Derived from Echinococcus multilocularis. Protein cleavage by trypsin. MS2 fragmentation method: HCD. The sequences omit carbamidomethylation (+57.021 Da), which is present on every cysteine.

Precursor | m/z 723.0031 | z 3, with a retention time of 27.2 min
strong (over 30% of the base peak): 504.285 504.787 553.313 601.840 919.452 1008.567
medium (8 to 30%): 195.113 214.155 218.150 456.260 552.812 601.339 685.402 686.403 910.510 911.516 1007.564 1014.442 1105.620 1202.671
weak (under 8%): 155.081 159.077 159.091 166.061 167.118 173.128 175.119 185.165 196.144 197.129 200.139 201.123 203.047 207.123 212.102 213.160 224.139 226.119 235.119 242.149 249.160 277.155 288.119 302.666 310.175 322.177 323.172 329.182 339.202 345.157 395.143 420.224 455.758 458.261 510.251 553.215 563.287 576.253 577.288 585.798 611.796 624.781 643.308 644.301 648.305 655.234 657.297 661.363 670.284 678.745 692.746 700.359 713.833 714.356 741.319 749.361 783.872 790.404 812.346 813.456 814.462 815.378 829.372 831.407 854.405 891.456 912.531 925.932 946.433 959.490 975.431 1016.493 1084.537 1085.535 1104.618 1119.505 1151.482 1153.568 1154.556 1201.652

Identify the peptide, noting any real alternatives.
{"YILRDEEPHCLACYEAK": "99%"}

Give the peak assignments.
200.139	y2-H2O+
201.123	y2-NH3+
218.150	y2+
249.160	a2+
277.155	b2+
322.177	b5-H2O++
329.182	y3-H2O+
510.251	y4+
576.253	y9++
577.288	b9++
624.781	y10++
648.305	b10-H2O++
657.297	b10++
661.363	b5+
670.284	y5+
713.833	b11++
741.319	y6+
749.361	b12++
790.404	b6+
829.372	b13++
854.405	y7+
891.456	a7+
919.452	b7+
975.431	b15++
1014.442	y8+
1016.493	b8+
1151.482	y9+
1153.568	b9+
Another precursor seems to contribute: QLPPPPGAPIAATGR/2 at m/z 721.91, with y1+ 175.119, b2+ 242.149, b3+ 339.202, y7+ 685.402, y9+ 813.456, y10+ 910.510, y11+ 1007.564, y12+ 1104.618